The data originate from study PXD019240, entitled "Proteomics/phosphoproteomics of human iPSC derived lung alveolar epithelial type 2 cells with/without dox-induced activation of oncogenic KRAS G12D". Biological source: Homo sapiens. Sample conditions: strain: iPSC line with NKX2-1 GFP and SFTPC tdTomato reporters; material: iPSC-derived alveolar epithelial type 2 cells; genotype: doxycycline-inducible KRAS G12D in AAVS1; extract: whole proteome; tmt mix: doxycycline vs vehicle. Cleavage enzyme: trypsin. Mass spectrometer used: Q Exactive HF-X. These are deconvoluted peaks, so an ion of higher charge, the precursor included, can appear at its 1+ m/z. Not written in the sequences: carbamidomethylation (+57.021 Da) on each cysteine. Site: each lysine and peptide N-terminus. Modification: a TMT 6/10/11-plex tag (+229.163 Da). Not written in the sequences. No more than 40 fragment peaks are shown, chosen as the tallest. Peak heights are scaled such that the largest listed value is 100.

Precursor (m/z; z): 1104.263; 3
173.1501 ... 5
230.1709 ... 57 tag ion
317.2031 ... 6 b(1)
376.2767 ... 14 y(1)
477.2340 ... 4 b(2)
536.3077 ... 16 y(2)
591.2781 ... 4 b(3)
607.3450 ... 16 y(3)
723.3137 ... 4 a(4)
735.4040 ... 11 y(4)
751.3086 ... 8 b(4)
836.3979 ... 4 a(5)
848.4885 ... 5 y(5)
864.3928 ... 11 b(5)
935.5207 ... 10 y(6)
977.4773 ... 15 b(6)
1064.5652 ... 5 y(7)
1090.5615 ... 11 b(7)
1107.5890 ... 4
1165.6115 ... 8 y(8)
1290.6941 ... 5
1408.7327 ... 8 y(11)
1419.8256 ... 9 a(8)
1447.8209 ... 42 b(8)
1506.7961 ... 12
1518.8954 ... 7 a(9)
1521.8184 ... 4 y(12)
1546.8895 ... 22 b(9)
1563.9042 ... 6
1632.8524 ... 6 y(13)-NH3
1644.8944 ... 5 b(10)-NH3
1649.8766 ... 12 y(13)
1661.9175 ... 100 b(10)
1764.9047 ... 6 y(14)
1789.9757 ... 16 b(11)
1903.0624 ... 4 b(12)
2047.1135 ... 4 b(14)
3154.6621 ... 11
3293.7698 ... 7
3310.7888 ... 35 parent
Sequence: SCNCLLLKVN(deam)QIGSVTESLQACK (prob. 99%)
Monoisotopic mass: 3309.7703 Da; Share of listed intensity explained: 91%; Backbone bonds with an ion: 21 of 22; Order not shown by the fragments: G13-S14